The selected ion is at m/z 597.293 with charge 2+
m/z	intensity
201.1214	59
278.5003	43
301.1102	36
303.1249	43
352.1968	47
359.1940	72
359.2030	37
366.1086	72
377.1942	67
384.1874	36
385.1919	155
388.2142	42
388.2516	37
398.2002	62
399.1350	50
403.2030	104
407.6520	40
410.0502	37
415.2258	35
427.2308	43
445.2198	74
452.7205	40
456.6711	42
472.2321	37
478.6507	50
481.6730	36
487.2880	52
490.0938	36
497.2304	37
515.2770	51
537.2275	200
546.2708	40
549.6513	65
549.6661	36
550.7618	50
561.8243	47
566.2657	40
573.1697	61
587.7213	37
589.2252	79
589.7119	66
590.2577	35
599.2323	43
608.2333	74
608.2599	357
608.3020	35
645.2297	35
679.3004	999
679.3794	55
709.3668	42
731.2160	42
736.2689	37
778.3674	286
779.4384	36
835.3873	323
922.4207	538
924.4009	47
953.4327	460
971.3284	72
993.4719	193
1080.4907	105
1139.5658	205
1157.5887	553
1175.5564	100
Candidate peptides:
- LSASGVAAC(+57.02)MAR (confident, 99%)
Mods: carbamidomethylation on C9
Calculated monoisotopic mass: 1192.5693 Da
Explained intensity: 49%
Source protein: Methyltransferase (CCNA_00558, A0A0H3C502)
Observed mass: 1192.571 Da
Termini: one end was not made by the enzyme
Labelled peaks:
201.1214	59	b2
278.5003	43	?
301.1102	36	?
303.1249	43	?
352.1968	47	?
359.1940	72	b4
359.2030	37	?
366.1086	72	?
377.1942	67	y3
384.1874	36	?
385.1919	155	?
388.2142	42	?
388.2516	37	?
398.2002	62	b5-H2O
399.1350	50	?
403.2030	104	?
407.6520	40	?
410.0502	37	?
415.2258	35	?
427.2308	43	?
445.2198	74	?
452.7205	40	?
456.6711	42	?
472.2321	37	?
478.6507	50	?
481.6730	36	?
487.2880	52	a6
490.0938	36	?
497.2304	37	y10^2
515.2770	51	b6
537.2275	200	y4
546.2708	40	?
549.6513	65	?
549.6661	36	?
550.7618	50	?
561.8243	47	?
566.2657	40	?
573.1697	61	?
587.7213	37	?
589.2252	79	?
589.7119	66	?
590.2577	35	?
599.2323	43	?
608.2333	74	?
608.2599	357	y5
608.3020	35	?
645.2297	35	?
679.3004	999	y6
679.3794	55	?
709.3668	42	?
731.2160	42	?
736.2689	37	?
778.3674	286	y7
779.4384	36	?
835.3873	323	y8
922.4207	538	y9
924.4009	47	?
953.4327	460	?
971.3284	72	?
993.4719	193	y10
1080.4907	105	y11
1139.5658	205	?
1157.5887	553	?
1175.5564	100	?

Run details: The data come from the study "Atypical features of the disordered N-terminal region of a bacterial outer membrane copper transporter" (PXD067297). The biological material was derived from Caulobacter vibrioides NA1000. The sample: strain: NA1000; medium: PYE. Protein digestion was performed with trypsin. Spectrometer: timsTOF Pro.